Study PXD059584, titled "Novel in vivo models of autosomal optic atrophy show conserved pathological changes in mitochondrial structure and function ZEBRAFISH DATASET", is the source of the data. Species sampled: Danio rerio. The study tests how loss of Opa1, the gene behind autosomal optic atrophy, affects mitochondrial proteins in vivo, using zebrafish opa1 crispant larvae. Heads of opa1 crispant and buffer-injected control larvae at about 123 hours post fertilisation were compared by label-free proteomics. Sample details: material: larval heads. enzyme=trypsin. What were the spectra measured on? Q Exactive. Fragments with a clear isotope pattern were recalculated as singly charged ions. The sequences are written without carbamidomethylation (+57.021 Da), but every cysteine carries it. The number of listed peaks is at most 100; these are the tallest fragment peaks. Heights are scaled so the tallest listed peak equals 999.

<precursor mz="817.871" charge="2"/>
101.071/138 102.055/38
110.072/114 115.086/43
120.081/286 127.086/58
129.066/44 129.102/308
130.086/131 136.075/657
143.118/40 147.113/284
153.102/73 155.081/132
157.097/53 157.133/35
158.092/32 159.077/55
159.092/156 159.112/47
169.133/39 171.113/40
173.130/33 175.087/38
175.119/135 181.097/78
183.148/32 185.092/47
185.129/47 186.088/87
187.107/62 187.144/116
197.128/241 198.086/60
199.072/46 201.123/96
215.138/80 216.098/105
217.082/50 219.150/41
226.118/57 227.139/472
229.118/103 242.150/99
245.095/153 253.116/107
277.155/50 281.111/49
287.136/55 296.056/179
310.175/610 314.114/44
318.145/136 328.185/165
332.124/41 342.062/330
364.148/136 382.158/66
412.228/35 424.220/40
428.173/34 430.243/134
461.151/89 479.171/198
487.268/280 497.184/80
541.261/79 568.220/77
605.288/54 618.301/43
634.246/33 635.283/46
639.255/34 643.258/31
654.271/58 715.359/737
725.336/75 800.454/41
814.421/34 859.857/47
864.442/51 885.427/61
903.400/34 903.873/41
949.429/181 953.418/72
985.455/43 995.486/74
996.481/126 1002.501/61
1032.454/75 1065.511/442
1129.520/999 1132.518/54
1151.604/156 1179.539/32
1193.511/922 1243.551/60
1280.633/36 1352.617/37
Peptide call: (+42.01)-ALTNPM(+15.99)SM(+15.99)PMGPWK
Reliability: 99%
Molecular formula: C71H111N17O21S3; Explained intensity: 44%; Bond coverage: 9 of 13; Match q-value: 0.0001; Species: Danio rerio; Measured neutral mass: 1633.727 Da; Order not fixed by the main ion series: A1-L2, P5-M6, S7-M8, P12-W13
Peak assignments:
mz,ion
147.11,y(1)
430.24,y(3)
487.27,y(4)
618.30,y(5)
715.36,y(6)
949.43,y(8)
1193.51,y(10)
227.14,b(2)
328.19,b(3)
129.10,y(1)-H2O
130.09,y(1)-NH3
885.43,y(8)-CH4SO
1129.52,y(10)-CH4SO
1243.55,y(11)-CH4SO
310.18,b(3)-H2O
424.22,b(4)-H2O
314.11,internal PM(+15.99)S-H2O
332.12,internal PM(+15.99)S
159.09,imm. W